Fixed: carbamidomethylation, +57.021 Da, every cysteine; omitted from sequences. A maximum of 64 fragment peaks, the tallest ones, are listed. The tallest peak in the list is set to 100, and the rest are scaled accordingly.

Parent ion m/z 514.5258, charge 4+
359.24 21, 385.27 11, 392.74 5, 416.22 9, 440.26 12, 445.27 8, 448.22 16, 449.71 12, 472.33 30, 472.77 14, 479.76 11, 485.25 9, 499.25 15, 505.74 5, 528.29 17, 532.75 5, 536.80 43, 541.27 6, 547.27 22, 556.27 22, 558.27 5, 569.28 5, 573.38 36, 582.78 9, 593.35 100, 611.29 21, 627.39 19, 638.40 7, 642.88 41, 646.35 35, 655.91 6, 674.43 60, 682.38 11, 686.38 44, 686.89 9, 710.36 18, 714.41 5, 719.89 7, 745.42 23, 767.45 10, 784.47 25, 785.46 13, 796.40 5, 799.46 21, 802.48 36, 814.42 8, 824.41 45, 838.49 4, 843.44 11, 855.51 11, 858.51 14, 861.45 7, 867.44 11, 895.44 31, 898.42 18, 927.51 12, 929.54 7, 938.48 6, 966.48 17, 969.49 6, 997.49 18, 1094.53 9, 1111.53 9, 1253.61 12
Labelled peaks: 359.24 [y3+ +LAR], 472.33 [y4+ +L], 573.38 [y5+ +T], 674.43 [y6+ +T], 802.48 [y7+ +Q], 558.27 [b5+], 898.42 [b8+ +PEN], 449.71 [b8++], 997.49 [b9+ +V], 499.25 [b9++], 1111.53 [b10+ +N], 556.27 [b10++], 1253.61 [b12+ +AA], 784.47 [y7-H2O+], 785.46 [y7-NH3+], 392.74 [y7-H2O++], 855.51 [y8-H2O+], 582.78 [b11-H2O++], 969.49 [a9+]
Proposed peptides:
1. TWGGRPENVNAAQTTLLAR: 0.99
Modifications: none | Molecular formula: C88H143N29O28 | Share of listed intensity explained: 33% | Backbone bonds with an ion: 9 of 18 | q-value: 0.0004 | From protein: Fructose-bisphosphate aldolase 2, chloroplastic (FBA2, Q944G9) | Residues: 348-366 | Organism: Arabidopsis thaliana | Observed mass: 2054.074 Da

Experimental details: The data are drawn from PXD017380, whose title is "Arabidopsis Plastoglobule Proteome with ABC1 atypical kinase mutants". Origin (species): Arabidopsis thaliana. Sample details: strain: Col-0; time: 2.5 weeks growth; medium: soil, 16 hour photoperiod. Protein cleavage by trypsin. The mass spectrometer was Q Exactive.